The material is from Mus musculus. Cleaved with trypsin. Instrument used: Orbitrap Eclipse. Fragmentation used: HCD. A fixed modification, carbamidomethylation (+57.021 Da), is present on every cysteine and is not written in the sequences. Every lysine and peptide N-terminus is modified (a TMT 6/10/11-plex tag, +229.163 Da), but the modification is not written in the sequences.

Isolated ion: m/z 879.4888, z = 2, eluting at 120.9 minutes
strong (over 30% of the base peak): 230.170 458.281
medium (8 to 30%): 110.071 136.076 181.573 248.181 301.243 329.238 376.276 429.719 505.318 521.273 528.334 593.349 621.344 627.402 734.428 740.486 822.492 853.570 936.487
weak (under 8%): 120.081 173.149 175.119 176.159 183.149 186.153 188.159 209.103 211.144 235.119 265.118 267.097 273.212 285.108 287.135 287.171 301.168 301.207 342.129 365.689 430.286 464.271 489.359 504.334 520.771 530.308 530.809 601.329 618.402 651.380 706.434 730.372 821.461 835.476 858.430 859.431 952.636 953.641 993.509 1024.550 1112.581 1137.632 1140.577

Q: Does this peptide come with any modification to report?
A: No, nothing to report.

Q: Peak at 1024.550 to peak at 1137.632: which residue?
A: The peaks are 113.082 apart, matching leucine or isoleucine (L/I) with residue mass 113.084.

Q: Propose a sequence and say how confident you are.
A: VEYLSDGFLEK, probability 99%

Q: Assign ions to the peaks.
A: intact tag at 230.17; b2 at 458.28; y1 at 376.28; a1 at 301.24; b3 at 621.34; b1 at 329.24; y5 at 822.49; b6 at 936.49; a3 at 593.35; y2 at 505.32; b4 at 734.43; imm Y at 136.08; b7 at 993.51; y3 at 618.40; a2 at 430.29; a4 at 706.43; y7 at 1024.55; b8 at 1140.58; imm F at 120.08; a8 at 1112.58; y8 at 1137.63; b5 at 821.46

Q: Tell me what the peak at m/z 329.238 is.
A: Identity of m/z 329.238: b1 - the first residue (V), charge 1+.